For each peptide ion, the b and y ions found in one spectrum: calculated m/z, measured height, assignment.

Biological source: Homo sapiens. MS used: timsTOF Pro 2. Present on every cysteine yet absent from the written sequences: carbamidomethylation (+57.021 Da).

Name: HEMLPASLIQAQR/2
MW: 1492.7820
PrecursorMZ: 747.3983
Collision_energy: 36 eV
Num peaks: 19
267.109 30 b2
303.178 26 y2
374.215 30 y3
398.149 32 b3
502.273 17 y4
511.233 57 b4
608.286 19 b5
615.357 25 y5
728.441 6 y6
766.355 4 b7
815.473 12 y7
879.439 4 b8
886.510 12 y8
983.563 100 y9
992.523 5 b9
1096.647 34 y10
1227.688 9 y11
1319.678 10 b12
1356.730 10 y12

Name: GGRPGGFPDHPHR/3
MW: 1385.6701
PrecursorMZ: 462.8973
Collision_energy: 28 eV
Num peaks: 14
312.178 20 y2
315.161 85 b7^2
409.231 100 y3
453.222 42 y7^2
482.247 69 b6
489.731 68 b10^2
538.257 34 b11^2
546.290 18 y4
558.770 45 y10^2
629.315 51 b7
661.316 19 y5
758.369 8 y6
841.395 10 b9
978.454 13 b10

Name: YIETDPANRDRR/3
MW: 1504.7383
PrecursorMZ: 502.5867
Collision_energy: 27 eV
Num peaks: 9
277.155 36 b2
331.220 24 y2
406.197 18 b3
442.744 100 y7^2
500.258 27 y8^2
550.781 24 y9^2
615.303 68 y10^2
671.845 26 y11^2
1175.533 21 b10

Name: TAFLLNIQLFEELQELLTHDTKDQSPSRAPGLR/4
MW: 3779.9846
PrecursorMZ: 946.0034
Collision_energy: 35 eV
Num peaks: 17
320.160 35 b3
433.245 66 b4
534.799 35 y10^2
546.329 72 b5
660.372 39 b6
706.884 78 y13^2
756.448 14 y7
773.456 30 b7
883.451 100 y16^2
939.993 35 y17^2
1068.591 57 y10
1125.085 86 y20^2
1246.149 55 y22^2
1357.208 18 b23^2
1384.204 35 y24^2
1412.760 51 y13
1440.746 32 y25^2

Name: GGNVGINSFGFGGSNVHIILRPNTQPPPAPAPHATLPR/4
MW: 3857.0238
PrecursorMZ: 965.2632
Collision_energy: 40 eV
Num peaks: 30
328.162 36 b4
396.230 57 y7^2
480.275 42 y9^2
486.303 78 y4
498.267 42 b6
557.341 51 y5
661.372 56 y13^2
694.399 30 y6
699.342 15 b8
791.452 73 y7
846.410 14 b9
862.489 52 y8
959.524 100 y18^2
959.542 27 y9
1016.066 52 y19^2
1030.579 16 y10
1049.053 86 b21^2
1050.500 43 b11
1072.608 63 y20^2
1127.632 63 y11
1164.543 14 b13
1197.679 14 y22^2
1224.685 27 y12
1269.154 35 b25^2
1321.738 28 y13
1376.262 94 y26^2
1404.773 25 y27^2
1450.252 46 b29^2
1506.818 30 y29^2
1534.297 60 b31^2

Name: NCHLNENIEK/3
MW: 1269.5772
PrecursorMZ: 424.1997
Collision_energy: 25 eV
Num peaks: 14
276.155 57 y2
316.666 93 y5^2
384.658 100 b6^2
389.239 44 y3
412.140 12 b3
498.759 83 y8^2
503.282 44 y4
525.224 27 b4
578.774 48 y9^2
632.325 12 y5
746.368 36 y6
768.309 27 b6
859.452 53 y7
882.352 12 b7